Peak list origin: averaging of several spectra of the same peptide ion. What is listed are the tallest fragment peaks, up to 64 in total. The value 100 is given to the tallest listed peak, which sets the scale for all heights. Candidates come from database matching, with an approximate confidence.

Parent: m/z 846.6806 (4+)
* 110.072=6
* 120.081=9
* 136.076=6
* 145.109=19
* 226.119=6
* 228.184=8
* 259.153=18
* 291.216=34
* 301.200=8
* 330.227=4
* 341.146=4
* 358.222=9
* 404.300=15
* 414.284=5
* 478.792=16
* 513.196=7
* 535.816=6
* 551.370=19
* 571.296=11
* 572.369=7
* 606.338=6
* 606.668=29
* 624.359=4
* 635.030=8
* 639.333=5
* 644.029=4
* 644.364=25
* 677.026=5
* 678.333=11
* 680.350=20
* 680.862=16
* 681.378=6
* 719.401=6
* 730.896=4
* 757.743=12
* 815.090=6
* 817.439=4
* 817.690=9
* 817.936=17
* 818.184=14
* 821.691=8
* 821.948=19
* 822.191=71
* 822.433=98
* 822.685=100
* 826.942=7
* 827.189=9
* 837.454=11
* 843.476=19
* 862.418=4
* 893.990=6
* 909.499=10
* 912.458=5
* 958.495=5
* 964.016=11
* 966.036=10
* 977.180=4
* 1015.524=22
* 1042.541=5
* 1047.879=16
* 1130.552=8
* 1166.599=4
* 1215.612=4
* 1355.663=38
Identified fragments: 291.216 = y1+ +K[iTRAQ4plex], 404.300 = y2+ +L, 551.370 = y3+ +F, 843.476 = y5+ +YE, 958.495 = y6+ +D, 1015.524 = y7+ +G, 1130.552 = y8+ +D, 1355.663 = y10+ +PQ, 678.333 = y10++, 964.016 = y13++ +WK[iTRAQ4plex]I, 259.153 = b1+ +[iTRAQ4plex]-N, 358.222 = b2+ +V, 639.333 = b13+++, 677.026 = b14+++ +I, 571.296 = b5-H3PO4+, 478.792 = b7-H3PO4++, 535.816 = b8-H3PO4++, 909.499 = b13-H3PO4++, 966.036 = b14-H3PO4++, 330.227 = a2+, 822.191 = parent-H3PO4++++, 226.119 = internal-PQ, 341.146 = internal-PQD, 513.196 = internal-PQDGD, 572.369 = internal-WK[iTRAQ4plex]I, 120.081 = immonium F, 136.076 = immonium Y, 145.109 = tag ion, 822.433 = parent-H3PO4++++ isotope, 822.685 = parent-H3PO4++++ 2nd isotope
First choice: [iTRAQ4plex]-NVS[Phospho]GSLK[iTRAQ4plex]NSSDWK[iTRAQ4plex]IPQDGDYEFLK[iTRAQ4plex] (about even); alternatively [iTRAQ4plex]-NVSGS[Phospho]LK[iTRAQ4plex]NSSDWK[iTRAQ4plex]IPQDGDYEFLK[iTRAQ4plex] (less likely)
Taxon: Mus musculus

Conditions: The origin of the sample is Mus musculus. Fragmentation type: HCD.